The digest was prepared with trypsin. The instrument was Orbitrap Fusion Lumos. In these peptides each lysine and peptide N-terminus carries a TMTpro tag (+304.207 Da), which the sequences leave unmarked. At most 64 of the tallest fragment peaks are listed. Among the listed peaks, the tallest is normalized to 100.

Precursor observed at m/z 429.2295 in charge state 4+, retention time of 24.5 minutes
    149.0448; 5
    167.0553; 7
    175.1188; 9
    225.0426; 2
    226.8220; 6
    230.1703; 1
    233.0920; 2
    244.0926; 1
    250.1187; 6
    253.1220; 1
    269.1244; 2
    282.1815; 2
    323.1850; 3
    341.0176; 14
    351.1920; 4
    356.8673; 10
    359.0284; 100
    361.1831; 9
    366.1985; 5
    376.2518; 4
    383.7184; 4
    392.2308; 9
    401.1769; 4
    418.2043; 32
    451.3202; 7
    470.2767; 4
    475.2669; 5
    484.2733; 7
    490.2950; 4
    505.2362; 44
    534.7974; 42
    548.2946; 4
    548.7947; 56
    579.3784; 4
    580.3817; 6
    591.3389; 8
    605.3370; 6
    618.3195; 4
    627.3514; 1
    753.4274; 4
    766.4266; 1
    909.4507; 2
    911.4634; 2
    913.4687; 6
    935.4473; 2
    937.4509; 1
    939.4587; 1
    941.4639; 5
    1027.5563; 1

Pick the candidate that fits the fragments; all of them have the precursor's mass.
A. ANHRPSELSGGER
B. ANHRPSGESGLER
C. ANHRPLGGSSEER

(A)
The number of matched b and y ions is 15 for A, 7 for B and 5 for C.

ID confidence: firm
Peak annotations: 175.12 = y1, 361.18 = y3, 418.20 = y4, 505.24 = y5, 253.12 = y5^2, 618.32 = y6, 376.25 = b1, 490.30 = b2, 627.35 = b3, 392.23 = b4^2, 484.27 = b6^2, 323.19 = b6^3, 548.79 = b7^2, 366.20 = b7^3, 605.34 = b8^2, 401.18 = y4-NH3, 766.43 = b4-NH3, 383.72 = b4-NH3^2, 475.27 = b6-H2O^2, 244.09 = int. GGE